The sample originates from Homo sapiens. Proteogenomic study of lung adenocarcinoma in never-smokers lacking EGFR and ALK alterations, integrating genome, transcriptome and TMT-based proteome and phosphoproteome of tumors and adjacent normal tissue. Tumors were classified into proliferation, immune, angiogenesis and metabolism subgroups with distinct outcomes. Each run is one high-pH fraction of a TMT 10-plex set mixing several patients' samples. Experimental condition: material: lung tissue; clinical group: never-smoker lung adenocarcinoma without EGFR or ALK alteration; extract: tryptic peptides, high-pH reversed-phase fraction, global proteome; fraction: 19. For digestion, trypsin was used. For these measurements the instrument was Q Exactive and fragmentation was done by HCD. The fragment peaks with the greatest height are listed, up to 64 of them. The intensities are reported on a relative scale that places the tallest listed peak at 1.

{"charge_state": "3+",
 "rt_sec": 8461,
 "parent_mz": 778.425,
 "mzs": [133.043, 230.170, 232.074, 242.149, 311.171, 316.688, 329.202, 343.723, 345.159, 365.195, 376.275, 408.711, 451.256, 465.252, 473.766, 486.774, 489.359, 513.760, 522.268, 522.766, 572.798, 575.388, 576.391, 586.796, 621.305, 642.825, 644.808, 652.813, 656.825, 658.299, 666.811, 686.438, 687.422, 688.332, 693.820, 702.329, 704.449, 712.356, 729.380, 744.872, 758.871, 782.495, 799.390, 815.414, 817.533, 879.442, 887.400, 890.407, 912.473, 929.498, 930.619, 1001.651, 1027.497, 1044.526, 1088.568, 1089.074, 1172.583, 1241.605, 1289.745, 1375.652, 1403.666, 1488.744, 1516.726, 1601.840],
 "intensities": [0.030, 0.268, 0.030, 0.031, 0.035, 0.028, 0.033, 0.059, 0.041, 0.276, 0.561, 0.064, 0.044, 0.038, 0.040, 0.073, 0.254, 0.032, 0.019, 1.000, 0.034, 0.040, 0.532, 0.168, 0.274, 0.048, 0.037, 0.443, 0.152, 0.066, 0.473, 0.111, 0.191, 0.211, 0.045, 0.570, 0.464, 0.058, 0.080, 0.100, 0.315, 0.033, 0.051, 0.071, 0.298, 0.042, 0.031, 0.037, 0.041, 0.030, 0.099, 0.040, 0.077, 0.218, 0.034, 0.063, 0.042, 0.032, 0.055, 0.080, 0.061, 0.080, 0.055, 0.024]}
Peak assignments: 522.766 b8²⁺; 702.329 b11²⁺; 376.275 y1; 576.391 y3; 666.811 b10²⁺; 704.449 y4; 758.871 b12²⁺; 817.533 y5; 365.195 b5²⁺; 230.170 tag ion; 489.359 y2; 1044.526 b8; 687.422 y4-NH3; 586.796 b9²⁺; 686.438 y4-H2O; 930.619 y6; 729.380 b5; 1488.744 a12; 1027.497 b8-NH3; 815.414 b13²⁺; 658.299 b10-NH3²⁺; 408.711 b6²⁺; 343.723 y4-H2O²⁺; 712.356 b5-NH3; 1289.745 y9; 1516.726 b12; 799.390 b6-NH3; 693.820 b11-NH3²⁺; 879.442 b14²⁺; 1172.583 b9; 345.159 int C[+57.0215]AL; 912.473 b7-NH3; 1001.651 y7; 465.252 b7²⁺; 513.760 b8-H2O²⁺; 242.149 int IQ; 929.498 b7; 133.043 imm. C(cam); 232.074 int C[+57.0215]A
Best candidate: [+229.1629]-GNRGDSIDQC[+57.0215]ALIQSIK[+229.1629]
Confidence: very high
Competing matches: none
Mods: a TMT 6/10/11-plex tag on the N-terminus, carbamidomethylation on C10 and a TMT 6/10/11-plex tag on K17 | Explained intensity: 78% | Backbone bonds with an ion: 12 of 16 | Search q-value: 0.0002 | Protein's organism: Homo sapiens | Stretches of unproven order: G1-D5